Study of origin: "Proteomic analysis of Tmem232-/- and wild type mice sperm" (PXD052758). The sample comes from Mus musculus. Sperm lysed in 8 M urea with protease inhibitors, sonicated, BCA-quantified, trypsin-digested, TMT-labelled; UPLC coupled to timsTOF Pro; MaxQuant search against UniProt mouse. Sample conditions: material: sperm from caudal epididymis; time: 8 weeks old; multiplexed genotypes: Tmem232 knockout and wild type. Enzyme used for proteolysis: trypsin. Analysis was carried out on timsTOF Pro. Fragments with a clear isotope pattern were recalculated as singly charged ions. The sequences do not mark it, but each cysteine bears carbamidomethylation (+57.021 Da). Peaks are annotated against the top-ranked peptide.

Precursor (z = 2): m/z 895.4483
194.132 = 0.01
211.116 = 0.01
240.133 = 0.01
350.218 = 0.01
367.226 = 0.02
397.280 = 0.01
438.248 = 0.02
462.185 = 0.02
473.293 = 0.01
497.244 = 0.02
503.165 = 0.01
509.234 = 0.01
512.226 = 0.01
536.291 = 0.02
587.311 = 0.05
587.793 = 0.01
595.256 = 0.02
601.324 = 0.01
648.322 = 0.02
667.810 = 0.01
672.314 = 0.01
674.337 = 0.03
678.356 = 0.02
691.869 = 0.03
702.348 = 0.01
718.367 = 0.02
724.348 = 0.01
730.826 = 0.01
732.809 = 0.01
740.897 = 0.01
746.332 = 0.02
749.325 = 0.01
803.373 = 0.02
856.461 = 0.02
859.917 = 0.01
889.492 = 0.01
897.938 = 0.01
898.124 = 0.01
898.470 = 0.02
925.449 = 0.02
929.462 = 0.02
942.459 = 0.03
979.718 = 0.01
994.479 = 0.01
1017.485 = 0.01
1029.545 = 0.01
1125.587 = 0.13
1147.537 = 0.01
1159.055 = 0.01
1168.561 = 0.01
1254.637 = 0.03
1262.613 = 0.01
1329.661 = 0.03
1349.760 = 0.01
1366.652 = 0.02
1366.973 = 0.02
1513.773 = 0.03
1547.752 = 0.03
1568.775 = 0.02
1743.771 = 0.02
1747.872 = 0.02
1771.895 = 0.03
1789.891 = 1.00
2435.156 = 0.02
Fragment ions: 587.311: y5, 702.348: y6, 929.462: y8, 1125.587: y10, 1254.637: y11, 691.869: y12²⁺, 1513.773: y13, 536.291: b4
Possible identities:
1. YLMKEPVLNDDLPSR | highly likely, 90%
Mods: none
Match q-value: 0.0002
Measured neutral mass: 1788.882 Da